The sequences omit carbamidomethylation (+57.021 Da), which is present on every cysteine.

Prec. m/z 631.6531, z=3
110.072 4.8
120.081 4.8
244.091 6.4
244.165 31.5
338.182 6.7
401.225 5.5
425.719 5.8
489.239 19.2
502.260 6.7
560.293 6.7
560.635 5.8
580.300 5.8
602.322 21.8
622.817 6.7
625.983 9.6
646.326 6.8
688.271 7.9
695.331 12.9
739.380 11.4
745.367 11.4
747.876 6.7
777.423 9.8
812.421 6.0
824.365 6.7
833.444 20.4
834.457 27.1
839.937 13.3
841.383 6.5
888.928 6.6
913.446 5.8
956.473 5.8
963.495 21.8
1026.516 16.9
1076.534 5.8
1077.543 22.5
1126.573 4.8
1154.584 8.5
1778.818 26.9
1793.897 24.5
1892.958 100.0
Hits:
- VDALNREVEQHLNAER, 90%
PTMs: none
Elemental formula: C78H129N27O28
Calculated monoisotopic mass: 1891.9500 Da
Intensity explained: 52%
Bond coverage: 7 of 15
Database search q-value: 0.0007
From protein: Testis specific 10 (TSGA10, A0A8D1HWX1)
Protein positions: 653-668
Protein's organism: Sus scrofa
Neutral mass: 1891.937 Da
Assigned peaks:
y4	489.239
y5	602.322
y6	739.380
y12++	747.876
y14++	839.937
y14+++	560.293
y15	1793.897
b9	1026.516
b10	1154.584
b11++	646.326
y7-NH3++	425.719
y9-H2O	1077.543
y15-NH3++	888.928
prec-NH3+++	625.983
prec	1892.958
immonium H	110.072

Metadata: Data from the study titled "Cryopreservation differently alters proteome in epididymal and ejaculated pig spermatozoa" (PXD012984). Sample organism: Sus scrofa domesticus. Conditions of this sample: material: spermatozoa. Protein digestion was performed with trypsin. For these measurements the instrument was TripleTOF 5600.